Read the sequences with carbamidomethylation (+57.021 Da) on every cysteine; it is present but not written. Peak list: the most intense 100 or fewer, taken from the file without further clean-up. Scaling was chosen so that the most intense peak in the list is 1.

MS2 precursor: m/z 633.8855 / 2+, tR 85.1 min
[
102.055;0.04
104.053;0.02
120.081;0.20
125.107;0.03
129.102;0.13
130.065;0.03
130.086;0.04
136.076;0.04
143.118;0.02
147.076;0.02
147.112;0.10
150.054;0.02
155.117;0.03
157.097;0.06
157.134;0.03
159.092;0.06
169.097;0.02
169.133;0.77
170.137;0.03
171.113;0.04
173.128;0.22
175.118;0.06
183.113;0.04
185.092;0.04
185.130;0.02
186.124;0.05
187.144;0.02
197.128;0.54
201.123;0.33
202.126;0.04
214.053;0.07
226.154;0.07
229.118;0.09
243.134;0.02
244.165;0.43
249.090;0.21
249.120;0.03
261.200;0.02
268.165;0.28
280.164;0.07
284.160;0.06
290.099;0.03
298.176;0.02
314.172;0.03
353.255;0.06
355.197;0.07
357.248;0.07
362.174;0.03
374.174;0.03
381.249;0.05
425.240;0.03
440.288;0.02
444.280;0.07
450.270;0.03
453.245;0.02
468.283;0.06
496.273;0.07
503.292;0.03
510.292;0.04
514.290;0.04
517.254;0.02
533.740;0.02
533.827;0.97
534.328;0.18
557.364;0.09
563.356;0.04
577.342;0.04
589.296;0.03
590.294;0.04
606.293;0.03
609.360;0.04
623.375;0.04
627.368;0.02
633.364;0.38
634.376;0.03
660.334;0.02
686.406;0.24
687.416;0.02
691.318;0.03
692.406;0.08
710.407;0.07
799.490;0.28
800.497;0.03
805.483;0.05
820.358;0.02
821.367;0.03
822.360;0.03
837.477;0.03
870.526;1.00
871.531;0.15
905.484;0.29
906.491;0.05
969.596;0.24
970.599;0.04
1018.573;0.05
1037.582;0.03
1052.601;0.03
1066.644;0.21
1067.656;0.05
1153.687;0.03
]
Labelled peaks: 147.11 y1, 244.17 y2, 357.25 y3, 444.28 y4, 557.36 y5, 686.41 y6, 799.49 y7, 870.53 y8, 969.60 y9, 1066.64 y10, 533.83 y10^2, 1153.69 y11, 577.34 y11^2, 201.12 b2, 298.18 b3, 468.28 b5, 710.41 b7, 129.10 y1-H2O, 130.09 y1-NH3, 226.15 y2-H2O, 183.11 b2-H2O, 280.16 b3-H2O, 450.27 b5-H2O, 563.36 b6-H2O, 805.48 b8-H2O, 173.13 a2, 440.29 a5, 143.12 int VA-CO, 157.10 int SP-CO, 157.13 int AI-CO, 169.13 int PV-CO, 171.11 int VA, 185.09 int SP, 185.13 int AI, 197.13 int PV, 243.13 int IE, 268.17 int PVA, 284.16 int SPV, 314.17 int AIE, 355.20 int SPVA, 381.25 int PVAI, 510.29 int PVAIE, 623.38 int PVAIEL, 102.06 E immonium, 170.14 int PV-CO isotope, 202.13 b2 isotope, 534.33 y10^2 isotope, 687.42 y6 isotope, 800.50 y7 isotope, 871.53 y8 isotope, 970.60 y9 isotope, 1067.66 y10 isotope
Proposed sequence: LSPVAIELSLPK [confident]
PTMs: none
Formula: C59H103N13O17
Calculated mass: 1265.7595 Da
Share of listed intensity explained: 74%
Bonds covered: 11 of 11
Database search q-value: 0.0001
Order taken from the database: none

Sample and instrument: Organism of origin: Marchantia polymorpha. The sample: run type: fraction series; material: thallus with rhizoids; pooled conditions: Tak-1, Tak-2, Mpfer-1, Mpmri-1; extract: strong cation exchange fractionation; fraction: SCX fraction 7. Digestion of the proteins employed trypsin. Fragmentation: HCD; instrument: Q Exactive Plus.